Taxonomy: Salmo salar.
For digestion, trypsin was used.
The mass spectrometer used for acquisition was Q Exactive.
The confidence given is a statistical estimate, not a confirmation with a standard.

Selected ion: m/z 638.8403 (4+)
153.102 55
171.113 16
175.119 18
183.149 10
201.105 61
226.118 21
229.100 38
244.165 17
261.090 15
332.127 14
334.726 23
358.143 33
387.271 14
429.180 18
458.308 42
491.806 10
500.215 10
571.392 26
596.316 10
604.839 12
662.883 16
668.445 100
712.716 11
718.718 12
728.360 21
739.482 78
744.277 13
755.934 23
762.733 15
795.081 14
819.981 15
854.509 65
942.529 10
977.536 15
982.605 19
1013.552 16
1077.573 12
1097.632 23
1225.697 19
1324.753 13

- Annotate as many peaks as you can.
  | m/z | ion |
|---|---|
| 175.119 | y1 |
| 387.271 | y3 |
| 458.308 | y4 |
| 571.392 | y5 |
| 668.445 | y6 |
| 334.726 | y6^2 |
| 739.482 | y7 |
| 854.509 | y8 |
| 982.605 | y9 |
| 491.806 | y9^2 |
| 1097.632 | y10 |
| 1225.697 | y11 |
| 1324.753 | y12 |
| 662.883 | y12^2 |
| 755.934 | y14^2 |
| 819.981 | y15^2 |
| 977.536 | y18^2 |
| 1077.573 | y20^2 |
| 718.718 | y20^3 |
| 596.316 | y22^4 |
| 171.113 | b2 |
| 728.360 | b14^2 |
| 604.839 | y11-17^2 |
| 153.102 | b2-18 |
| 201.105 | internal PM-28 |
| 229.100 | internal PM |
| 261.090 | internal ME |
| 332.127 | internal MEA |
| 358.143 | internal PME |
| 429.180 | internal PMEA |
| 500.215 | internal PMEAA |

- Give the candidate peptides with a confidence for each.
  GLPMEAAEDKSVVQDKDAPLAVLR
Chance of being right: 0.99